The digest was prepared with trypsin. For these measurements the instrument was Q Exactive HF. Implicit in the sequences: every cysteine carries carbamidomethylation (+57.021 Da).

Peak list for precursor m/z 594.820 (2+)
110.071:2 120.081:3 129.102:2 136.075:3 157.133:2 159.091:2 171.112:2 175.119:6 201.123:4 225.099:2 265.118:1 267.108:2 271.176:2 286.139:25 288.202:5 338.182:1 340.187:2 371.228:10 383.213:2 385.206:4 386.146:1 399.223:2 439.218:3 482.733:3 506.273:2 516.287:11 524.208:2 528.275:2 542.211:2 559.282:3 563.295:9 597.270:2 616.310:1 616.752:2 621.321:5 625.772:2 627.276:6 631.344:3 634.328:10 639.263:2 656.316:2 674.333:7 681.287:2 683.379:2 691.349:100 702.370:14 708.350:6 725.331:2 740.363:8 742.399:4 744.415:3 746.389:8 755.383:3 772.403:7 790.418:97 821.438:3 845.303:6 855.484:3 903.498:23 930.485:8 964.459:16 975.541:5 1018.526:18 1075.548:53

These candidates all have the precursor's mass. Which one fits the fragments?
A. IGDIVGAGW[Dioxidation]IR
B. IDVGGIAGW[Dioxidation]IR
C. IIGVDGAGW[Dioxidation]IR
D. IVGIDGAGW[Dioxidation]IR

Select A (IGDIVGAGW[Dioxidation]IR). In terms of matched b and y ions, the counts are 13 for A, 8 for B, 8 for C and 8 for D.

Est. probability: 0.90
Explained peaks:
  691.349 y6
  790.418 y7
  1075.548 y10
  286.139 b3
  903.498 y8
  1018.526 y9
  371.228 a4
  634.328 y5
  563.295 y4
  175.119 y1
  288.202 y2
  385.206 internal GDIV
  159.091 immonium W
  171.112 b2
  399.223 b4
  271.176 y2-NH3
  506.273 y3